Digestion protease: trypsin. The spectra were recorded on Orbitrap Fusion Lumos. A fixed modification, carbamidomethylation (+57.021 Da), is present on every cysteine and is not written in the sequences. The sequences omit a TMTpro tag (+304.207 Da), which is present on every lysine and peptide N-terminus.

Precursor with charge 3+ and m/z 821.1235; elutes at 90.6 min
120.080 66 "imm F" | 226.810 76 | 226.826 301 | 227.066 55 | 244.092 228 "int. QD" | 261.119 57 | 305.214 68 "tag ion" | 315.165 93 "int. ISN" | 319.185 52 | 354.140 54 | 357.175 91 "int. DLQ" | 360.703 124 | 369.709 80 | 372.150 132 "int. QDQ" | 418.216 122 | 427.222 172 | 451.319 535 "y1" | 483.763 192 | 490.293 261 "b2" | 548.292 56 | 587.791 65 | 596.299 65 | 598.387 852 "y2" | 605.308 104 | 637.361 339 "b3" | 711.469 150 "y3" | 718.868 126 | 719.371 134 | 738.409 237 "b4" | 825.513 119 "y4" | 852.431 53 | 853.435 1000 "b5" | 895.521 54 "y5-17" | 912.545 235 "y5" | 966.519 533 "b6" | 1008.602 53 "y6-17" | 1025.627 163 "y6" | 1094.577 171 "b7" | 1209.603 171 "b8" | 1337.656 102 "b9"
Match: GQFTDLQDQVISNLFK (99%)
Mods: only the fixed ones; Molecular formula: C99[13C]14H179N23[15N]4O33; Share of listed intensity explained: 75%; Cleavages seen: 14 of 15; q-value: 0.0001; Order not shown by the fragments: G1-Q2